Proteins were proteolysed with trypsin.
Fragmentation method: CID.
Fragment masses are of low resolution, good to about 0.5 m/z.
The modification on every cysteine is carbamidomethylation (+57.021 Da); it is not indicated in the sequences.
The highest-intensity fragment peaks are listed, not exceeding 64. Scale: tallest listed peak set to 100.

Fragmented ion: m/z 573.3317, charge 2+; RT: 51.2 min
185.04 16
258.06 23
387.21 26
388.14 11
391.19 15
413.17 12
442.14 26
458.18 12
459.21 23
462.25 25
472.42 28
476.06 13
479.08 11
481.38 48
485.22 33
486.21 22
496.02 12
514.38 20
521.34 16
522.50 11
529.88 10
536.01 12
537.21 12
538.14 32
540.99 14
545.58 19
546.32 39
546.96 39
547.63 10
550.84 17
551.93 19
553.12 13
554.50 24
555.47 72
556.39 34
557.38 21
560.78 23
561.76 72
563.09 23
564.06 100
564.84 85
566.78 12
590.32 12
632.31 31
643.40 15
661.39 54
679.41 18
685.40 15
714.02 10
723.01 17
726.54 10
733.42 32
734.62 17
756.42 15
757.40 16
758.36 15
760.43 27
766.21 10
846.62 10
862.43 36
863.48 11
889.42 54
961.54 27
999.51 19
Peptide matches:
1. AIVETFPQIK (0.99)
Mods: none
Molecular formula: C54H88N12O15
Calculated monoisotopic mass: 1144.6492 Da
Precursor mass error: -0.3 ppm
Bonds covered: 7 of 9
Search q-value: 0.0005
Measured neutral mass: 1144.649 Da
Fragment assignments:
185.04 16 b2
258.06 23 none
387.21 26 none
388.14 11 none
391.19 15 none
413.17 12 b4
442.14 26 none
458.18 12 none
459.21 23 none
462.25 25 none
472.42 28 none
476.06 13 none
479.08 11 none
481.38 48 y8²⁺
485.22 33 y4
486.21 22 none
496.02 12 none
514.38 20 b5
521.34 16 none
522.50 11 none
529.88 10 none
536.01 12 none
537.21 12 none
538.14 32 y9²⁺
540.99 14 none
545.58 19 none
546.32 39 none
546.96 39 none
547.63 10 none
550.84 17 none
551.93 19 none
553.12 13 none
554.50 24 none
555.47 72 none
556.39 34 none
557.38 21 none
560.78 23 none
561.76 72 none
563.09 23 none
564.06 100 p-H2O²⁺
564.84 85 none
566.78 12 none
590.32 12 none
632.31 31 y5
643.40 15 b6-H2O
661.39 54 b6
679.41 18 none
685.40 15 none
714.02 10 none
723.01 17 none
726.54 10 none
733.42 32 y6
734.62 17 y6 13C
756.42 15 none
757.40 16 none
758.36 15 none
760.43 27 none
766.21 10 none
846.62 10 none
862.43 36 y7
863.48 11 y7 13C
889.42 54 none
961.54 27 y8
999.51 19 b9